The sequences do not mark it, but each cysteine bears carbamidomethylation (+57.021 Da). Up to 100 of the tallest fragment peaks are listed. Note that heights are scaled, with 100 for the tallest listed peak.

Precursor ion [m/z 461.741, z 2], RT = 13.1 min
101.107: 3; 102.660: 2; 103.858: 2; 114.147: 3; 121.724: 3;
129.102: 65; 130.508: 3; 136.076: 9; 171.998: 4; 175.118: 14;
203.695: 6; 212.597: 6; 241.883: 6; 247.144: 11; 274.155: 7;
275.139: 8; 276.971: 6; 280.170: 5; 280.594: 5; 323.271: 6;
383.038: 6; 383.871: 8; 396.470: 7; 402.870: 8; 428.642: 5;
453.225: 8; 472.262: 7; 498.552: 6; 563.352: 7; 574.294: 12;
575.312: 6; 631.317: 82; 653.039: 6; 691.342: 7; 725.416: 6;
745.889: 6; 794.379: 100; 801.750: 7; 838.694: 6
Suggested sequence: KYGNPTSR [high]
Modified residues: none; Residues the ladder does not order: N4-S7
Interpreted peaks:
y1+ 175.118
y5+ 574.294
y6+ 631.317
y7+ 794.379
b2-H2O+ 274.155
b2-NH3+ 275.139
a1+ 101.107
p-NH3++ 453.225
immonium Y 136.076

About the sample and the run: Tandem mass spectra were obtained by HCD. The sample consists of synthetic peptides.